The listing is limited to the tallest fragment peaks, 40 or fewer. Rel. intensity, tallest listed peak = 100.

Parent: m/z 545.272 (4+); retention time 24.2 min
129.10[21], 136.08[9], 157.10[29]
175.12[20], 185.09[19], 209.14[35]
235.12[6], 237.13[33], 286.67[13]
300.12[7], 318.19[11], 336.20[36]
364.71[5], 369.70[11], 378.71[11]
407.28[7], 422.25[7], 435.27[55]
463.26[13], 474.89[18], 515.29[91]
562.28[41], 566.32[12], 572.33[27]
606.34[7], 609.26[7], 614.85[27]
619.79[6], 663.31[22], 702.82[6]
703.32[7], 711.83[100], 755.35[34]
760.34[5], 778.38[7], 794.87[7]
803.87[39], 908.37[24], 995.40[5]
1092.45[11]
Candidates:
#1 HVVVHPSPSDYSSRDPSGVR, firm, 99%
Chemical formula: C93H144N30O31
Theoretical neutral mass: 2177.0614 Da
Organism: Homo sapiens
Residues whose order the peaks leave open: H1-V2, Y11-D15, P16-V19
Peaks accounted for: 175.12 is y1 | 515.29 is y5 | 562.28 is y10++ | 619.79 is y11++ | 663.31 is y12++ | 711.83 is y13++ | 474.89 is y13+++ | 755.35 is y14++ | 803.87 is y15++ | 237.13 is b2 | 336.20 is b3 | 435.27 is b4 | 572.33 is b5 | 286.67 is b5++ | 378.71 is b7++ | 702.82 is y13-H2O++ | 703.32 is y13-NH3++ | 794.87 is y15-H2O++ | 318.19 is b3-H2O | 369.70 is b7-H2O++ | 209.14 is a2 | 407.28 is a4 | 129.10 is internal GV-CO | 157.10 is internal GV | 185.09 is internal PS | 235.12 is internal HP | 300.12 is internal PSD | 136.08 is imm. Y

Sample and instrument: The sample comes from Homo sapiens. Sample conditions: clinical group: histologically normal; time: fetal; material: heart; extract: basic reversed-phase peptide fractionation; method: basic reversed-phase fractionation, LTQ Orbitrap Elite; fraction: 26. The protease used was trypsin. Precursors were fragmented using HCD.